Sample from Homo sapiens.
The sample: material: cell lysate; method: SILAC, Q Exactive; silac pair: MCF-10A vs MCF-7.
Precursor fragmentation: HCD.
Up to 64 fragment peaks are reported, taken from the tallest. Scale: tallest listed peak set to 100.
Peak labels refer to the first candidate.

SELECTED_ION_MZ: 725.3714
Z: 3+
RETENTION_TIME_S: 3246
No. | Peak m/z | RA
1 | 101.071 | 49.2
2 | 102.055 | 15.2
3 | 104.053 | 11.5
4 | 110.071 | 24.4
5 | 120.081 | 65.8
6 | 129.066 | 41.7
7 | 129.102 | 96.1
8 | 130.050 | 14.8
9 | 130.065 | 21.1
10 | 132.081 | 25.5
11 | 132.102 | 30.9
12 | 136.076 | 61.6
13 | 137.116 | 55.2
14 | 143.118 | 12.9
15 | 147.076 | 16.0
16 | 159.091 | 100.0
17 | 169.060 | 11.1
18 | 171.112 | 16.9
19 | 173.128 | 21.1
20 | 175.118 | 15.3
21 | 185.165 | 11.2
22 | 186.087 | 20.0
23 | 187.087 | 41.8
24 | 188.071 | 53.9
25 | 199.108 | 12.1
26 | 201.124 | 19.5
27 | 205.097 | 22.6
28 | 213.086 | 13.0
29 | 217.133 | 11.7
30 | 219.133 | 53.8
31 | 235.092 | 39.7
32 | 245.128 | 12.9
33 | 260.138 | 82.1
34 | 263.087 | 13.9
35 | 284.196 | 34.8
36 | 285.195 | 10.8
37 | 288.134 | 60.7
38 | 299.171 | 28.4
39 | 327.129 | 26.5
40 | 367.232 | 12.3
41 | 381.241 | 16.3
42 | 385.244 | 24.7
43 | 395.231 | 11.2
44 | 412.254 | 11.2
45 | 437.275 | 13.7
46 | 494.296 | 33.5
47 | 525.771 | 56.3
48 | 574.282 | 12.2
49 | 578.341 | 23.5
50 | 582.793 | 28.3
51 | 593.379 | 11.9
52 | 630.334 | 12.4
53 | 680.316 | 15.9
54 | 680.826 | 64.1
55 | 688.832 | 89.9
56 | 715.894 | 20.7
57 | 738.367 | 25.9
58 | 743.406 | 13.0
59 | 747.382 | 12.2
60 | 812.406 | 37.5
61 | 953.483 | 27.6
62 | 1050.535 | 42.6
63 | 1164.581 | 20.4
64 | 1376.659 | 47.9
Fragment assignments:
Imm-Q	101.071
Imm-F	120.081
Imm-Y	136.076
Imm-W	159.091
y(1)	175.118
a(2)	260.138
GLI internal	284.196
b(2)	288.134
QGL internal	299.171
PDN internal	327.129
QGLI internal	412.254
y(9)++	525.771
y(10)-NH3++	574.282
y(5)	578.341
y(10)++	582.793
y(12)-NH3++	680.316
y(12)++	688.832
y(13)++	738.367
y(8)	953.483
y(9)	1050.535
y(10)	1164.581
y(12)	1376.659
Assignment: TWQGLIVPDNPPYDKGAFR [good, 90%]
Theoretical neutral mass: 2173.0956 Da; Mass error: -1.5 ppm; Intensity explained: 47%; Bonds covered: 8 of 18; Source protein: Ubiquitin-conjugating enzyme E2 L3 (UBE2L3, P68036)